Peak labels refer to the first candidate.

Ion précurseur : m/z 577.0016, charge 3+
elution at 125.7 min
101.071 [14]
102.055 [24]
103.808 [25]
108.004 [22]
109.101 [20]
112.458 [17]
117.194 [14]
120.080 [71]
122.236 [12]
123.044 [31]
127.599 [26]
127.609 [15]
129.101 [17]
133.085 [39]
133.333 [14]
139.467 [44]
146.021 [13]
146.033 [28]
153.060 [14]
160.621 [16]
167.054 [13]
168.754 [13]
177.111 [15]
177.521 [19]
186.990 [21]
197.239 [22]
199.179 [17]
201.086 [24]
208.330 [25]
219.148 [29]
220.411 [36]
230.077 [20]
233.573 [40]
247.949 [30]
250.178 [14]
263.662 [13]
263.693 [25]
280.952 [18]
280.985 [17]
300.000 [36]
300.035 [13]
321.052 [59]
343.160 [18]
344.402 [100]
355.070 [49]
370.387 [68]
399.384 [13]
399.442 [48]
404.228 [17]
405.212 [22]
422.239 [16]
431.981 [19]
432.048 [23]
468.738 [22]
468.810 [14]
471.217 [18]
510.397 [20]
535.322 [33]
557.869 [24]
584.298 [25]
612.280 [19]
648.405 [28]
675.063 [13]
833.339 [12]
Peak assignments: y3 (422.239), y4 (535.322), y5 (648.405), b2 (230.077), b3 (343.160), b4 (471.217), b5 (584.298), y1-H2O (129.101), y3-H2O (404.228), y3-NH3 (405.212), Imm-Q (101.071), Imm-E (102.055), Imm-F (120.080)
Best match: NDIQIIAEALLIQFK
Est. probability: 99%
PTMs: none; Error: +0.5 ppm; Bond coverage: 7 of 14; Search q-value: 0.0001; Source protein: DNA polymerase (2, P03680); Residues: 168-182; Measured neutral mass: 1727.983 Da; Order not shown by the fragments: N1-D2, I6-L10, Q13-K15

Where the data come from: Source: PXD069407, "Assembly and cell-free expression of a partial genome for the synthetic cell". Sample details: material: cell-free expression reaction (PURE system); time: 16 h at 37 °C; extract: tryptic digest. Digestion of the proteins employed trypsin. The instrument was Q Exactive.